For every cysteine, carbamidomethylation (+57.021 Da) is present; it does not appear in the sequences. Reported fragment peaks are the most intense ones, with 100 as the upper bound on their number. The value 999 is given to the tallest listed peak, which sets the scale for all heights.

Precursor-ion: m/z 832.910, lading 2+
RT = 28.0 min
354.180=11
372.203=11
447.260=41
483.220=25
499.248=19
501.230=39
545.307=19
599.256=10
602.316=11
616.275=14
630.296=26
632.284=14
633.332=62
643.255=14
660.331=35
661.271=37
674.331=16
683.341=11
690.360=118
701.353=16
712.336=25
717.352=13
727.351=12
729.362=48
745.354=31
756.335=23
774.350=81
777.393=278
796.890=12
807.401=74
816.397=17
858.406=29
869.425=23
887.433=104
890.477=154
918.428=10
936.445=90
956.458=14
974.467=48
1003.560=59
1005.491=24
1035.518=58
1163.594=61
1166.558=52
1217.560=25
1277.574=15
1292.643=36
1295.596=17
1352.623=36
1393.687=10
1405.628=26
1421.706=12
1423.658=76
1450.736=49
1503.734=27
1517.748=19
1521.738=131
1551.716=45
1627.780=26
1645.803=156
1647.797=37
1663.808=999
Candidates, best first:
1) IQAGEMVEFN[Deamidated]NGNIK [likely]
2) IQAGEMVEFNN[Deamidated]GNIK [long shot]
From protein: ATP synthase subunit alpha (atp1, A0A222AK68)
Organism: Phytophthora nicotianae
Precursor neutral mass: 1663.805 Da
What each peak is for the leading candidate: 545.31: y5 | 660.33: y6 | 807.40: y7 | 936.45: y8 | 1035.52: y9 | 1166.56: y10 | 1295.60: y11 | 1352.62: y12 | 1423.66: y13 | 712.34: y13^2 | 1551.72: y14 | 499.25: b5 | 630.30: b6 | 729.36: b7 | 858.41: b8 | 1405.63: b13 | 918.43: y8-H2O | 1277.57: y11-H2O

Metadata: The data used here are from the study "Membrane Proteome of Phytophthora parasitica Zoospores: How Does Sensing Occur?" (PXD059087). The sample was taken from Phytophthora nicotianae. Sample conditions: material: zoospore flagella membrane fraction; time: zoospore stage; medium: V8 liquid medium, then 2% water agar for 7 days, zoospores released in water; extract: membrane-enriched (Mem-PER), SDS-PAGE gel band in-gel tryptic digest. Digestion was done with trypsin. The data come from timsTOF Pro.